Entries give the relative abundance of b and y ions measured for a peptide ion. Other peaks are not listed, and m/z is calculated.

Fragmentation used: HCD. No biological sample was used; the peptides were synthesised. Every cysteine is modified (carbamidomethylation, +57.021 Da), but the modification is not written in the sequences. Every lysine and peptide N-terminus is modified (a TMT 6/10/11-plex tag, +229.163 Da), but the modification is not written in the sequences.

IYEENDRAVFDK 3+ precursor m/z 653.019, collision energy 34
376.276 <100.0%> (y1)
638.371 <67.0%> (y3)
482.793 <57.0%> (y6(2+))
343.254 <52.0%> (b1)
791.391 <49.0%> (b11(2+))
635.360 <43.0%> (b3)
993.473 <39.0%> (b6)
491.303 <37.0%> (y2)
808.477 <34.0%> (y5)
764.403 <33.0%> (b4)
807.902 <33.0%> (y11(2+))
506.318 <30.0%> (b2)
737.440 <28.0%> (y4)
575.291 <23.0%> (b7(2+))
597.327 <19.0%> (y8(2+))
661.849 <15.0%> (y9(2+))
878.446 <13.0%> (b5)
726.370 <7.0%> (y10(2+))
733.878 <6.0%> (b10(2+))
610.809 <5.0%> (b8(2+))
660.343 <4.0%> (b9(2+))
540.306 <3.0%> (y7(2+))
1149.574 <3.0%> (b7)
319.689 <2.0%> (y3(2+))
964.578 <2.0%> (y6)
1193.648 <1.0%> (y8)
1614.796 <1.0%> (y11)

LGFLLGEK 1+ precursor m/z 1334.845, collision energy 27
376.276 <100.0%> (y1)
562.340 <97.0%> (y3)
773.512 <64.0%> (b5)
959.576 <50.0%> (b7)
992.598 <37.0%> (y7)
675.424 <36.0%> (y4)
660.428 <35.0%> (b4)
547.344 <33.0%> (b3)
788.508 <32.0%> (y5)
505.318 <26.0%> (y2)
830.534 <24.0%> (b6)

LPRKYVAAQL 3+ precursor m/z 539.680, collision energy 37
679.440 <100.0%> (b8(2+))
643.921 <89.1%> (b7(2+))
343.254 <63.1%> (b1)
132.102 <52.2%> (y1)
637.893 <52.2%> (y9(2+))
743.469 <47.8%> (b9(2+))
608.403 <43.5%> (b6(2+))
260.160 <17.4%> (y2)
558.868 <15.2%> (b5(2+))
298.708 <8.7%> (b3(2+))
331.198 <4.3%> (y3)
477.337 <4.3%> (b4(2+))
596.408 <4.3%> (b3)

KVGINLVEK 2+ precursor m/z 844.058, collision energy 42
587.428 <100.0%> (b1)
376.276 <68.0%> (y1)
970.645 <39.0%> (b5)
505.318 <36.0%> (y2)
743.518 <30.0%> (b3)
485.826 <29.0%> (b5(2+))
686.497 <27.0%> (b2)
604.387 <16.0%> (y3)
856.602 <16.0%> (b4)
1083.729 <15.0%> (b6)
1182.797 <15.0%> (b7)
831.514 <13.0%> (y5)
1001.619 <13.0%> (y7)
717.471 <9.0%> (y4)
542.368 <8.0%> (b6(2+))
1100.688 <7.0%> (y8)
1311.840 <7.0%> (b8)

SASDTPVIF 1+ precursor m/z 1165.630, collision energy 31
590.298 <100.0%> (b4)
691.346 <60.0%> (b5)
887.467 <51.0%> (b7)
1000.551 <38.0%> (b8)
388.239 <10.0%> (b2)
788.399 <10.0%> (b6)
475.271 <9.0%> (b3)
317.202 <7.0%> (b1)
279.170 <3.0%> (y2)
576.339 <1.0%> (y5)